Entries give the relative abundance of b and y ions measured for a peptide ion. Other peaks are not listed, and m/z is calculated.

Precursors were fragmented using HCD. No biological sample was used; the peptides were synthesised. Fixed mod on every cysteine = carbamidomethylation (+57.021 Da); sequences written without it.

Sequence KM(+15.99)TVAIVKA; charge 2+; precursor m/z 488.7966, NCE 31
```
(218.150 999) "y2"
(276.138 81) "b2"
(317.218 189) "y3"
(377.185 27) "b3"
(476.254 108) "b4"
(501.340 54) "y5"
(547.291 351) "b5"
(600.408 54) "y6"
(660.375 729) "b6"
(701.456 162) "y7"
(759.443 540) "b7"
(848.491 135) "y8"
```

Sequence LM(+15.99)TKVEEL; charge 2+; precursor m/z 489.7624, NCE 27
```
(132.102 500) "y1"
(261.127 340) "b2"
(359.694 40) "b6(2+)"
(362.174 50) "b3"
(390.187 20) "y3"
(424.215 290) "b7(2+)"
(433.220 60) "y7(2+)"
(489.255 50) "y4"
(490.269 320) "b4"
(589.338 90) "b5"
(617.350 80) "y5"
(718.398 999) "y6"
(847.423 460) "b7"
(865.434 390) "y7"
```

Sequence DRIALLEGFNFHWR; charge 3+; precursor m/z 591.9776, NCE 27
```
(323.166 200) "y4(2+)"
(361.198 599) "y2"
(380.188 400) "y5(2+)"
(453.722 400) "y6(2+)"
(482.233 799) "y7(2+)"
(498.257 599) "y3"
(546.754 200) "y8(2+)"
(569.341 999) "b5"
(645.326 400) "y4"
(682.425 799) "b6"
(707.367 200) "b12(2+)"
(759.369 599) "y5"
(811.467 400) "b7"
(868.489 599) "b8"
(963.458 400) "y7"
```

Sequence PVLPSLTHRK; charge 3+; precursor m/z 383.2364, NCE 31
```
(147.113 50) "y1"
(197.128 450) "b2"
(220.640 80) "y3(2+)"
(271.164 80) "y4(2+)"
(303.214 80) "y2"
(310.213 250) "b3"
(327.706 50) "y5(2+)"
(371.222 160) "y6(2+)"
(407.265 30) "b4"
(419.748 999) "y7(2+)"
(423.248 30) "b8(2+)"
(440.273 280) "y3"
(476.290 250) "y8(2+)"
(494.297 100) "b5"
(541.320 529) "y4"
(654.405 270) "y5"
(741.437 529) "y6"
(838.489 470) "y7"
```

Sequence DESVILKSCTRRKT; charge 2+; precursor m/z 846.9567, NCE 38
```
(120.066 34) "y1"
(245.077 819) "b2"
(332.109 999) "b3"
(404.262 180) "y3"
(431.177 471) "b4"
(544.261 146) "b5"
(560.363 67) "y4"
(575.330 112) "y9(2+)"
(631.872 90) "y10(2+)"
(723.380 146) "b12(2+)"
(724.922 236) "y12(2+)"
(787.428 943) "b13(2+)"
(789.443 618) "y13(2+)"
(908.473 101) "y7"
(1036.568 101) "y8"
(1149.652 67) "y9"
```

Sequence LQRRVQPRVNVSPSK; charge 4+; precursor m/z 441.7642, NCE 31
```
(147.113 206) "y1"
(234.145 32) "y2"
(277.680 16) "b4(2+)"
(331.198 63) "y3"
(345.549 16) "b8(3+)"
(391.243 16) "b6(2+)"
(416.586 159) "b10(3+)"
(418.230 32) "y4"
(449.609 174) "b11(3+)"
(478.620 634) "b12(3+)"
(492.285 48) "y9(2+)"
(510.971 127) "b13(3+)"
(539.981 999) "b14(3+)"
```

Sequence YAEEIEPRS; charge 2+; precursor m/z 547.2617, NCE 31
```
(106.050 60) "y1"
(235.108 679) "b2"
(262.151 20) "y2"
(301.169 30) "y5(2+)"
(359.204 849) "y3"
(364.150 210) "b3"
(430.211 20) "y7(2+)"
(465.730 10) "y8(2+)"
(488.246 450) "y4"
(493.193 140) "b4"
(601.330 529) "y5"
(606.277 20) "b5"
(730.373 509) "y6"
(859.416 999) "y7"
(930.453 430) "y8"
```

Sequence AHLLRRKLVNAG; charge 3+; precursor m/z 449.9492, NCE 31
```
(147.076 220) "y2"
(209.103 330) "b2"
(435.271 10) "b4"
(494.830 50) "b8(2+)"
(513.830 50) "y9(2+)"
(544.364 190) "b9(2+)"
(570.372 380) "y10(2+)"
(601.386 999) "b10(2+)"
(636.904 90) "b11(2+)"
(638.902 70) "y11(2+)"
```

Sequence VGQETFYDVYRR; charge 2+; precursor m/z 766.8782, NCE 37
```
(157.097 110) "b2"
(175.119 999) "y1"
(285.156 260) "b3"
(331.220 50) "y2"
(414.198 90) "b4"
(494.283 30) "y3"
(509.759 100) "y7(2+)"
(560.283 210) "y8(2+)"
(593.352 370) "y4"
(624.804 60) "y9(2+)"
(688.833 60) "y10(2+)"
(708.379 100) "y5"
(717.344 310) "y11(2+)"
(871.442 80) "y6"
(1018.510 70) "y7"
(1119.558 70) "y8"
(1358.638 70) "b11"
(1376.659 160) "y10"
```

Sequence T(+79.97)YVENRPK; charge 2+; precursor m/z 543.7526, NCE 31
```
(147.113 20) "y1"
(244.166 100) "y2"
(371.714 170) "y6(2+)"
(400.267 50) "y3"
(444.153 30) "b3"
(453.246 120) "y7(2+)"
(514.310 280) "y4"
(643.352 959) "y5"
(742.421 999) "y6"
(905.484 589) "y7"
```

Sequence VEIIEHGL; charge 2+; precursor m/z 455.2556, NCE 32
```
(132.102 10) "y1"
(189.123 20) "y2"
(229.118 779) "b2"
(284.658 30) "y5(2+)"
(326.182 999) "y3"
(341.200 10) "y6(2+)"
(342.202 40) "b3"
(455.225 370) "y4"
(568.309 330) "y5"
(681.393 380) "y6"
(810.436 140) "y7"
```